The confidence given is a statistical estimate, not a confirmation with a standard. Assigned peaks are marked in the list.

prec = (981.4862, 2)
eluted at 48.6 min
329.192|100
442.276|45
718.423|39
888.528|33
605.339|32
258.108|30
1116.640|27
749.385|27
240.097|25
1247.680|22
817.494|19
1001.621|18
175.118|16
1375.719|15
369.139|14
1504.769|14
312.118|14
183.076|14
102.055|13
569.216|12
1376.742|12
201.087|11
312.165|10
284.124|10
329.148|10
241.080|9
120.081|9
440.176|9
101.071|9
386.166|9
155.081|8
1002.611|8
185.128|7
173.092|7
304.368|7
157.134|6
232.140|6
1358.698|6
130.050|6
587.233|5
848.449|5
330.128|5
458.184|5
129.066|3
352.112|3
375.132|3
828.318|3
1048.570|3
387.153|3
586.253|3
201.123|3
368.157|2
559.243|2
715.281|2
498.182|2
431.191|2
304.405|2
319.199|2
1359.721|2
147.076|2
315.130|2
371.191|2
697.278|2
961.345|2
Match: no reliable match

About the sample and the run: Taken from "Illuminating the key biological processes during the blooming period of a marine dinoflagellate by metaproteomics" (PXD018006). Derived from Prorocentrum donghaiense. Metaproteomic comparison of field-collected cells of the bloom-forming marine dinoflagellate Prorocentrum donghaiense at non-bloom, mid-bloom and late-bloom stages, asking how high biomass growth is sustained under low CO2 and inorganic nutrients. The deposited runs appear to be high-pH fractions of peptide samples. The sample: material: cells (field phytoplankton); setting: coastal sea, dinoflagellate bloom area; extract: tryptic peptides, high-pH reversed-phase fraction. The sample was digested using trypsin. Fragmentation: HCD; instrument: Q Exactive HF.